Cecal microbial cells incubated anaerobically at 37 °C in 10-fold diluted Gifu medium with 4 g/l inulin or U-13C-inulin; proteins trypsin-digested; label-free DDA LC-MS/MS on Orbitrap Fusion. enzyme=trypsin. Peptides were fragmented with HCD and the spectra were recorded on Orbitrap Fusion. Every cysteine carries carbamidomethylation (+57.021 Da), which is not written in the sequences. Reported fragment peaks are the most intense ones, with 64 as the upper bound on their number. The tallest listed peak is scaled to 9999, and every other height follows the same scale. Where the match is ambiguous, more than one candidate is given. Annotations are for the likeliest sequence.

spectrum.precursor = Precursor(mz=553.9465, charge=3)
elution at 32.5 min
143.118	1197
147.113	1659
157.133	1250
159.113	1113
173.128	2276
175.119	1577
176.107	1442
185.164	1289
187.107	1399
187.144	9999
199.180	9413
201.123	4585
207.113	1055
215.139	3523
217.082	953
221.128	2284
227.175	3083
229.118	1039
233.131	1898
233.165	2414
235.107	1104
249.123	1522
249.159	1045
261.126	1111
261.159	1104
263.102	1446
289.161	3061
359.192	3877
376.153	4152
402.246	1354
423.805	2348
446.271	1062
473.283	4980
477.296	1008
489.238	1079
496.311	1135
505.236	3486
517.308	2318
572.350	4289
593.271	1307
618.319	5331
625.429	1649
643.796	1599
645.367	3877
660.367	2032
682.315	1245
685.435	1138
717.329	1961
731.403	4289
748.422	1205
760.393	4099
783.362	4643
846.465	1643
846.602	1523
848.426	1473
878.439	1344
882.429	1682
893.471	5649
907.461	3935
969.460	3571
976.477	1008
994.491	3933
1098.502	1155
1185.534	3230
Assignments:
199.180: a2
783.362: y7
760.393: b7-18
359.192: y3
969.460: y9
1185.534: y11
227.175: b2
717.329: y13^2
882.429: y8
147.113: y1
643.796: y12^2
593.271: y11^2
682.315: y6
1098.502: y10
Likeliest peptide: LLFTSESVTEGHPDK
How sure: 99%
PTMs: none
Chemical formula: C73H114N18O26
Precursor mass error: +1.5 ppm
Backbone bonds with an ion: 10 of 14
Likely also present: KKDDIEDQLVAINR (3+, m/z 552.97): y1 175.119, y2 289.161, y3 402.246, y4 473.283, y5 572.350, y6 685.435